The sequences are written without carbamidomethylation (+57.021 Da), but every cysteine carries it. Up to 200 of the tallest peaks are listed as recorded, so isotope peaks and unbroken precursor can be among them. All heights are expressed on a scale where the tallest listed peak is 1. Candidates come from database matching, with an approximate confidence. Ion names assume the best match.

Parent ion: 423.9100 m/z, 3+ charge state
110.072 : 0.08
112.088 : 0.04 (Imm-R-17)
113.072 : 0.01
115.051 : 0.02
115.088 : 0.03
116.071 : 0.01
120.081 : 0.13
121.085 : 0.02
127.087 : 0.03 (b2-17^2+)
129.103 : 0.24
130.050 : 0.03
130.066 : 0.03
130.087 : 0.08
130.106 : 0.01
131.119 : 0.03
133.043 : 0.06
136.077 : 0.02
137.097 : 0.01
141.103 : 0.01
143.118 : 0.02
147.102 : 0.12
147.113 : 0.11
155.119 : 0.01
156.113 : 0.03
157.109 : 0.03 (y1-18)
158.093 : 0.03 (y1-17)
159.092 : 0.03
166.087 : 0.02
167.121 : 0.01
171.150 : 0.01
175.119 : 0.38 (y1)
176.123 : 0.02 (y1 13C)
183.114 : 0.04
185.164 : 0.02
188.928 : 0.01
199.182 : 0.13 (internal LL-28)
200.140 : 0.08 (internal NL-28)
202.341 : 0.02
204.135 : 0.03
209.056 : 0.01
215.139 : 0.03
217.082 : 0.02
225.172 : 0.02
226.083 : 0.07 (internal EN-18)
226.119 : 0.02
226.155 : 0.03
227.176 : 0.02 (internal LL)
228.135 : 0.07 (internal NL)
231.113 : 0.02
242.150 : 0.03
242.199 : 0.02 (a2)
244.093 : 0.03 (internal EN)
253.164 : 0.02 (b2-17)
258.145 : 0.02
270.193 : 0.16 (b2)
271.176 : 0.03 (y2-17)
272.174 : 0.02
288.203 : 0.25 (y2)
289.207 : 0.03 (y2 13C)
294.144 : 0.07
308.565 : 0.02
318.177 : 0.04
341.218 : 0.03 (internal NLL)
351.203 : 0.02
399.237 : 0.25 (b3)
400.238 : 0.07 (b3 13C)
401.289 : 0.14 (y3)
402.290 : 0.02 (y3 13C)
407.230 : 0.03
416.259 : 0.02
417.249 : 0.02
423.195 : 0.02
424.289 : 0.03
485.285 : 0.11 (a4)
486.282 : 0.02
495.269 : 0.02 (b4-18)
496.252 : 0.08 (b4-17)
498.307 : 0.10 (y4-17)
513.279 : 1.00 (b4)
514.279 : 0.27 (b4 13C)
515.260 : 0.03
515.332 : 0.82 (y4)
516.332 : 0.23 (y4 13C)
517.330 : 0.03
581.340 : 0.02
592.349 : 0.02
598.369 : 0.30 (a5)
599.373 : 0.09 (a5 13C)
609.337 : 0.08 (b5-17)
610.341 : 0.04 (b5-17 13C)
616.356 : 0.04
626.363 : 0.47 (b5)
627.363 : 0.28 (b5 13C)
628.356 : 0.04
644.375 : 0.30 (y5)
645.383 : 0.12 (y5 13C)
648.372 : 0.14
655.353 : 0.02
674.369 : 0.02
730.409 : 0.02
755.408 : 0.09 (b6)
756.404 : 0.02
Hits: {"RLENLENLLR": "90%"}
Mods: none | Theoretical neutral mass: 1268.7201 Da | Error: -9.4 ppm | Bonds covered: 8 of 9 | Order taken from the database: R1-L2

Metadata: The sample analysed here came from Homo sapiens. Conditions of this sample: strain: HEK293T; material: cells; method: Q Exactive, data-dependent MS/MS. Enzyme: trypsin. Fragmentation = HCD.